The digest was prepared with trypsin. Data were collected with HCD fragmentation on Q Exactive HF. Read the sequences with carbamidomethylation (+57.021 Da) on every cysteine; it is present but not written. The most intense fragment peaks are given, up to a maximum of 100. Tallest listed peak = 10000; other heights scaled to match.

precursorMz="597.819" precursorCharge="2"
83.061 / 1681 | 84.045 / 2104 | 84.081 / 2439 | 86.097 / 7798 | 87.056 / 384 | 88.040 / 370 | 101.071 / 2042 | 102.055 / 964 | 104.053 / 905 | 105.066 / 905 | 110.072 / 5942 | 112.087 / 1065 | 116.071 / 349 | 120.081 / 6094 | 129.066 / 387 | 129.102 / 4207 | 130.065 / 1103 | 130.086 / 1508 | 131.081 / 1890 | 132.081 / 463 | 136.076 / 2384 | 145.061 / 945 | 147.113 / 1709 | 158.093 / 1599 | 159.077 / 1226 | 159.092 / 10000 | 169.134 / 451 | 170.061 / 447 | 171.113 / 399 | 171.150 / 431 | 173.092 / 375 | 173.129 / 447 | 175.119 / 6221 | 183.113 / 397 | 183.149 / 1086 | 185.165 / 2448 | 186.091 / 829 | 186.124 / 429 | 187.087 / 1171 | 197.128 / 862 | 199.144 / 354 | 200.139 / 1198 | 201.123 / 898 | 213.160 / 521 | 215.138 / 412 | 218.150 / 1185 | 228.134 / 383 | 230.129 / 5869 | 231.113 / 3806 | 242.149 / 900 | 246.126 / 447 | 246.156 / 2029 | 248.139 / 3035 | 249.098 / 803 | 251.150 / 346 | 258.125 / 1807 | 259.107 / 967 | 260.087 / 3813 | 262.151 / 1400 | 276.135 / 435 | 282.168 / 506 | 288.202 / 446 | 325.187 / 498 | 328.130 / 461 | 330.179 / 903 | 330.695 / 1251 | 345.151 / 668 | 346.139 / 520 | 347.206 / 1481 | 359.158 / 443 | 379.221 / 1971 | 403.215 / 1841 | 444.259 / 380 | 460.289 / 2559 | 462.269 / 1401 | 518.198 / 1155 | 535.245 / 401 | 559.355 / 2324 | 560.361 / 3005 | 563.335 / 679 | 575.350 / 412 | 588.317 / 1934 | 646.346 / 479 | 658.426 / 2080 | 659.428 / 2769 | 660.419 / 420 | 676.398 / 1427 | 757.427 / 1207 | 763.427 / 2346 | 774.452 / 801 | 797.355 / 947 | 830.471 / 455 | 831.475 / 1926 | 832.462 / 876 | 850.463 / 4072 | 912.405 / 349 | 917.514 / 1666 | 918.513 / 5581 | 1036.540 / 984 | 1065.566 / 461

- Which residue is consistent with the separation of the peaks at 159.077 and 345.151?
  Difference 186.074, in line with tryptophan (W) (residue mass 186.079).

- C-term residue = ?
  R, arginine.

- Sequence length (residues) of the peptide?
  Its length is 11 residues.

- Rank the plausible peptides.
  SAWSSTLTVSR
Conf.: high

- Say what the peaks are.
  imm L/I (86.097); imm R-NH3 (112.087); a2 (131.081); y1-NH3 (158.093); b2 (159.077); imm W (159.092); y1 (175.119); y2 (262.151); b3 (345.151); y4-H2O (444.259); y4 (462.269); y5 (575.350); y6 (676.398); y7 (763.427); y8 (850.463); y9 (1036.540)
Further peaks fit a co-eluting peptide: QFSGDVVLTAR, charge 2, m/z 596.82; its peaks: y2 (246.156); b2 (276.135); y3 (347.206); y4 (460.289); y5 (559.355); y6 (658.426); y8 (830.471)